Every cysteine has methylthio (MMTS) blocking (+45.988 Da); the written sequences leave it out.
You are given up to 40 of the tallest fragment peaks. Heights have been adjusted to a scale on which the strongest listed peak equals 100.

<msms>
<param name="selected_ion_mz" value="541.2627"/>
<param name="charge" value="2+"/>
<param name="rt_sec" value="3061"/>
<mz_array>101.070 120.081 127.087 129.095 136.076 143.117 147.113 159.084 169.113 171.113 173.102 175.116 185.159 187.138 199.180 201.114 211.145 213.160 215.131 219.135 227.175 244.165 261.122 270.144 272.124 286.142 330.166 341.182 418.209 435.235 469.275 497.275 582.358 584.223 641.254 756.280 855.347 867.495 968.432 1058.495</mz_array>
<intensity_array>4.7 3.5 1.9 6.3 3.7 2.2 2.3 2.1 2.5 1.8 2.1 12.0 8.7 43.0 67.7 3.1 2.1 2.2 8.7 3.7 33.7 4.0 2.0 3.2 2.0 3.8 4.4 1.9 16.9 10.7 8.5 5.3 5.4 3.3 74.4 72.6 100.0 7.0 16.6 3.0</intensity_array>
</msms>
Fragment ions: 855.347 y7, 641.254 y5, 756.280 y6, 199.180 a2, 227.175 b2, 418.209 y3-17, 968.432 y8, 175.116 y1, 435.235 y3, 136.076 immonium Y, 213.160 int(LV), 261.122 int(PY), 272.124 int(VDG)
Putative peptide: LLVDGCPYR, probability 0.99
Modifications: only the fixed ones; Calculated monoisotopic mass: 1080.5096 Da; Precursor mass error: +1.1 ppm; Intensity explained: 74%; Protein: Zona pellucida sperm-binding protein 4 (EOD39_20571, A0A444UV31); Neutral mass: 1080.511 Da; Cleavage: one end was not made by the enzyme

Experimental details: Biological source: Acipenser baerii. Egg proteins extracted in urea/CHAPS lysis buffer; FASP digestion with TCEP/MMTS and trypsin; Evosep One 88 min gradient on C18 AQ column; Orbitrap Exploris 480 data-dependent acquisition, top 40, HCD NCE 30%. The protein sample was treated with trypsin for digestion. Spectra were acquired on Orbitrap Exploris 480.